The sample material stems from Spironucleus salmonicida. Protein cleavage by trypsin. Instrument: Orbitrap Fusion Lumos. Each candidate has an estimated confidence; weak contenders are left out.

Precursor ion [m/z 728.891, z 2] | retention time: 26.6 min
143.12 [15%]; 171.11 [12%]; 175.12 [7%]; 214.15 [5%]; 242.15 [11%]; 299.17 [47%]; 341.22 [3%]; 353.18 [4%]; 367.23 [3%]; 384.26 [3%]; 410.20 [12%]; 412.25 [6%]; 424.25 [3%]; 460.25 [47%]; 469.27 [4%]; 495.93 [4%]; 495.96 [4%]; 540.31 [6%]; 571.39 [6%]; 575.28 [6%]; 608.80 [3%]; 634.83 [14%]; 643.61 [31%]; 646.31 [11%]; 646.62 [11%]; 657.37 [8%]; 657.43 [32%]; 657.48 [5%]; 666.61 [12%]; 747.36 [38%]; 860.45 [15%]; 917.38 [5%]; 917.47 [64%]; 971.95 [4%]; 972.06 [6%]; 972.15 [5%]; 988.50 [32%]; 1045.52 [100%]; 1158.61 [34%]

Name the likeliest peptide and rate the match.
{"GLQLGAGLTADGVER": "99%"}

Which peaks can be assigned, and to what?
- 175.12: y1 +R
- 460.25: y4 +GVE
- 575.28: y5 +D
- 646.31: y6 +A
- 747.36: y7 +T
- 860.45: y8 +L
- 917.47: y9 +G
- 988.50: y10 +A
- 1045.52: y11 +G
- 1158.61: y12 +L
- 171.11: b2 +GL
- 299.17: b3 +Q
- 412.25: b4 +L
- 469.27: b5 +G
- 540.31: b6 +A
- 634.83: y13-18^2+
- 143.12: a2
- 384.26: a4
- 214.15: int(LQ-28)
- 242.15: int(LQ)

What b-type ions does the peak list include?
b2, b3, b4, b5 and b6.